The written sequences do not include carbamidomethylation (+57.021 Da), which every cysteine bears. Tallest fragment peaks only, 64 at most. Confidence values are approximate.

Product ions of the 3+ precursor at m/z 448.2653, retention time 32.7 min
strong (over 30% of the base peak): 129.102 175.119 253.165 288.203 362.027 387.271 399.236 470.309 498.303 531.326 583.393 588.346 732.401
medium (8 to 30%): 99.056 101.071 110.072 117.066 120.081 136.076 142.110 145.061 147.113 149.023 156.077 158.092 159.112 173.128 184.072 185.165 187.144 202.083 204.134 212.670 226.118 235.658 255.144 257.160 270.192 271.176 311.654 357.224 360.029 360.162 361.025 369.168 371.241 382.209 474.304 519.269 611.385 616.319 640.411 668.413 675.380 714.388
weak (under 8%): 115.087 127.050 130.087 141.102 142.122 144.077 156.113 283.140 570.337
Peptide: IREVIGSGGSVIR
Probability: 0.99
PTMs: none
Mass error: +0.9 ppm
Matched intensity: 66%
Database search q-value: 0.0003
Precursor neutral mass: 1341.774 Da
Fragment annotation:
y1 175.119
y2 288.203
y3 387.271
y4 474.304
y5 531.326
y6 588.346
y7 675.380
y8 732.401
b2 270.192
b3 399.236
b4 498.303
b5 611.385
b6 668.413
y1-NH3 158.092
y2-NH3 271.176
y5-H2O 2+ 257.160
y6-H2O 570.337
y8-H2O 714.388
b2-NH3 253.165
b3-NH3 382.209
a3 371.241
a4 470.309
a5 583.393
a6 640.411
internal GS-CO 117.066
internal GS-H2O 127.050
internal GS 145.061
internal GSG-H2O 184.072
internal GSG 202.083

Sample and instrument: Taxon: Hyphomicrobium sp. MC8b. Recorded for this sample: strain: MC8b; material: cells; medium: mineral minimal medium; time: exponential phase; genome: PRJEB40967. Digestion protease: trypsin. What were the spectra measured on? Q Exactive HF.